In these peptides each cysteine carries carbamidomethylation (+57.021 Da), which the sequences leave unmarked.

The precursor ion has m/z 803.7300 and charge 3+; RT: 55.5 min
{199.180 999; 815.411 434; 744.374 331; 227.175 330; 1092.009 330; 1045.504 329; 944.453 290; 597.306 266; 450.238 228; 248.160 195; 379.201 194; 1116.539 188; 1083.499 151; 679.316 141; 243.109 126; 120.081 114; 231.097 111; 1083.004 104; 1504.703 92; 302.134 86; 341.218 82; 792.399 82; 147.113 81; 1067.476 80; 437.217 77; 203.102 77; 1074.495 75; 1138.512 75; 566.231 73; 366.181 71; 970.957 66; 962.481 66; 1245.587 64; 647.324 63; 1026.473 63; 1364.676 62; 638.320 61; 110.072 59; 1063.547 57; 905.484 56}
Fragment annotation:
147.113,y1 +K
248.160,y2 +T
379.201,y3 +M
450.238,y4 +A
597.306,y5 +F
744.374,y6 +F
815.411,y7 +A
944.453,y8 +E
1045.504,y9 +T
1116.539,y10 +A
1245.587,y11 +E
1504.703,y14 +GTT
970.957,y18++
1092.009,y20++ +NQ
227.175,b2 +LI
341.218,b3 +N
792.399,b7
905.484,b8 +L
1063.547,b10 +GT
647.324,b12++ +TE
1364.676,b13 +A
1026.473,y19-NH3++
1083.004,y20-H2O++
1083.499,y20-NH3++
638.320,b6-NH3
199.180,a2
203.102,int. TT
231.097,int. TE
243.109,int. NQ
302.134,int. TEA
366.181,int. AFF
437.217,int. GEHL
110.072,immonium H
120.081,immonium F
Proposed peptide: LINQGEHLGTTEATEAFFAMTK
Certainty: high, 99%
Could also be: none
Chemical formula: C106H165N27O35S; Calculated monoisotopic mass: 2408.1682 Da; Error: -0.0 ppm; Bonds covered: 17 of 21; Organism: Homo sapiens; Neutral mass: 2408.168 Da; Order taken from the database: G5-H7, G9-T10

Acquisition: Sample species: Homo sapiens. Fragmentation | HCD.